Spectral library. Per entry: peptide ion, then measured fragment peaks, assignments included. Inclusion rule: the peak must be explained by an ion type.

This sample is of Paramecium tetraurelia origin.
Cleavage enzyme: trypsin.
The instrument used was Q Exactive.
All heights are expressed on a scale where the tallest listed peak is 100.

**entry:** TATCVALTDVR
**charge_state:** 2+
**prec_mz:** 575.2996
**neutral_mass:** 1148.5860
Ion m/z,I %,annotation
145.098,62,a2
171.114,4,internal-VA
173.093,49,b2
175.119,15,y1
187.054,15,internal-TC-H2O
205.065,11,internal-TC
274.185,100,y2
286.121,5,internal-TCV-H2O
304.133,7,internal-TCV
359.137,15,b4-H2O
375.168,5,internal-ATCV
458.210,6,b5-H2O
473.231,3,y4-NH3
490.262,20,y4
529.244,4,b6-H2O
603.347,41,y5
674.382,92,y6
773.448,41,y7
876.461,45,y8
977.509,60,y9
END
Probability: 0.99